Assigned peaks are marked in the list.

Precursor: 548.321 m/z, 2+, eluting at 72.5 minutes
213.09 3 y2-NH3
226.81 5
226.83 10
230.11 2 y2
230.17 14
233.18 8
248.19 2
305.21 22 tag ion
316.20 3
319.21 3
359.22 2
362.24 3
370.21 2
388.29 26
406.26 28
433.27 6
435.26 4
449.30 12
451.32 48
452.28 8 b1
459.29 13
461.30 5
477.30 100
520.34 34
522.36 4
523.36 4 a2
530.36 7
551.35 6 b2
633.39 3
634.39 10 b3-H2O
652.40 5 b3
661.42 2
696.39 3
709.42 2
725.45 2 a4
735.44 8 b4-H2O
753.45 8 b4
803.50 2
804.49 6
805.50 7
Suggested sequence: (tmtpro)-FVTTINP
Est. probability: 90%
Other contenders: none in contention
Modifications: a TMTpro tag on the N-terminus | Formula: C45[13C]7H83N9[15N]2O14 | Calculated monoisotopic mass: 1094.6297 Da | Explained intensity: 18% | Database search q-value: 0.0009 | From protein: Branched-chain amino acid ABC transporter, amino acid-binding protein (Bd3385, Q6MHZ9) | Species: Bdellovibrio bacteriovorus | Precursor neutral mass: 1094.627 Da

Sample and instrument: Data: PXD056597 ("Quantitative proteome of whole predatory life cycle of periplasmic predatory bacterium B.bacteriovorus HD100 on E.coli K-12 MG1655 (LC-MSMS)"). Organism: Bdellovibrio bacteriovorus HD100. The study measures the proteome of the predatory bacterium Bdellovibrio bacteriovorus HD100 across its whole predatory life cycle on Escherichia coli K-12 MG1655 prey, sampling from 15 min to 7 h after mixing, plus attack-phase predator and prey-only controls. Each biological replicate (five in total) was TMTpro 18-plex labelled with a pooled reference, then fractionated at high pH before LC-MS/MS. Experimental condition: strain: HD100 and K-12 MG1655; material: cell pellet; genotype: wild type; medium: Ca/HEPES buffer. For digestion, trypsin was used. The mass spectrometer used for acquisition was Orbitrap Fusion Lumos.